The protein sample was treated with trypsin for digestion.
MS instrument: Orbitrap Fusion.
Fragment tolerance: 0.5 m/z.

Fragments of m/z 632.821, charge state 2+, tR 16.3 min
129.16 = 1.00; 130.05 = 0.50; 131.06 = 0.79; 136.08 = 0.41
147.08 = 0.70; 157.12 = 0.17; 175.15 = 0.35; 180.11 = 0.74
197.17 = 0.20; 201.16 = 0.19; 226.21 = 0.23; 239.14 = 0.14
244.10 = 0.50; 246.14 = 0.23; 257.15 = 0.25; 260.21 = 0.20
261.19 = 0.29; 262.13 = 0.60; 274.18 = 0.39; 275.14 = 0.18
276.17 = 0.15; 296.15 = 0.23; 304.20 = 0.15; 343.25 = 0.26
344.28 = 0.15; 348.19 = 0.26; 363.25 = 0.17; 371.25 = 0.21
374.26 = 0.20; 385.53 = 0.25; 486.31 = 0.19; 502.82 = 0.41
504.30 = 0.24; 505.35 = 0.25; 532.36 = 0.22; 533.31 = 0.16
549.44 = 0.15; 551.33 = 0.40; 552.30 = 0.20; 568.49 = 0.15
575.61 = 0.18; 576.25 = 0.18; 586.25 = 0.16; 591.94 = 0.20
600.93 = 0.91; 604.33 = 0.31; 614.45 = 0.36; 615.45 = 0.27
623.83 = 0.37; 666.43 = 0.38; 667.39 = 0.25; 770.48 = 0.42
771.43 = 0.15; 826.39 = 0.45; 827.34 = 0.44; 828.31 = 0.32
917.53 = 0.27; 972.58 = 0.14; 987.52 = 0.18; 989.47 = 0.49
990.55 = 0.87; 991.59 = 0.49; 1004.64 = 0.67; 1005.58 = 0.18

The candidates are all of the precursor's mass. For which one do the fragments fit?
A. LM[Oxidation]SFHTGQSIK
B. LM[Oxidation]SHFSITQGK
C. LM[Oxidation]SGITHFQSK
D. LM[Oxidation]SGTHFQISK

The answer is LM[Oxidation]SFHTGQSIK, option A. Ion matches (b and y): 11 for A, 7 for B, 8 for C and 7 for D.

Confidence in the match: confident
Fragment matches:
mz,ion
129.16,y1-18
147.08,y1
260.21,y2
261.19,b2
348.19,b3
502.82,y9^2
532.36,y5
576.25,y10^2
623.83,prec-18^2
770.48,y7
771.43,y7 13C
917.53,y8
987.52,b9-18 or y9-17
1004.64,y9